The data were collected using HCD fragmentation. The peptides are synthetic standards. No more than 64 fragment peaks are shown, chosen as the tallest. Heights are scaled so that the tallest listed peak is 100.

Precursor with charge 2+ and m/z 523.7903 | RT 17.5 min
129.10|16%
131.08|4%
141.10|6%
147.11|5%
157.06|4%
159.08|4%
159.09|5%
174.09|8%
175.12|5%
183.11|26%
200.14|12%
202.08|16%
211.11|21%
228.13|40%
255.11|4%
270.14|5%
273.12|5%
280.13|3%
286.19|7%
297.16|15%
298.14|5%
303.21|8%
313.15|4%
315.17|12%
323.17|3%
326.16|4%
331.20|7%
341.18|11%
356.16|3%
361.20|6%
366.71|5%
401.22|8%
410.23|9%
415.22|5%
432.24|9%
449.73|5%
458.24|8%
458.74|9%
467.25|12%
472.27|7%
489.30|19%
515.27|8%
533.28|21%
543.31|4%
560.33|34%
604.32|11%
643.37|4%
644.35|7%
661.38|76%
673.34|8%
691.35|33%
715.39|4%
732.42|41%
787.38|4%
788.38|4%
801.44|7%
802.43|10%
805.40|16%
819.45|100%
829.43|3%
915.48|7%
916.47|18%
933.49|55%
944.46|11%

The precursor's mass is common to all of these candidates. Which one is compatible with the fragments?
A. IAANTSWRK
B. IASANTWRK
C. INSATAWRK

Pick C, INSATAWRK.

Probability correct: 99%
Peaks accounted for: 819.45 = y7 | 661.38 = y5 | 933.49 = y8 | 732.42 = y6 | 228.13 = b2 | 560.33 = y4 | 211.11 = b2-NH3 | 489.30 = y3 | 916.47 = y8-NH3 | 129.10 = y1-H2O | 202.08 = int(NS) | 297.16 = b3-H2O | 315.17 = b3 | 200.14 = a2 | 467.25 = y8++ | 802.43 = y7-NH3 | 410.23 = y7++ | 458.74 = y8-NH3++ | 401.22 = y7-H2O++ | 458.24 = y8-H2O++ | 174.09 = int(NS-CO) | 303.21 = y2 | 515.27 = parent-NH3++ | 331.20 = y5++ | 472.27 = y3-NH3 | 644.35 = y5-NH3 | 286.19 = y2-NH3 | 801.44 = y7-H2O | 915.48 = y8-H2O | 298.14 = b3-NH3 | 147.11 = y1 | 366.71 = y6++ | 159.09 = imm(W) | 273.12 = int(NSA) | 131.08 = int(SA-CO) | 543.31 = y4-NH3 | 159.08 = int(SA) | 715.39 = y6-NH3 | 255.11 = int(NSA-H2O) | 643.37 = y5-H2O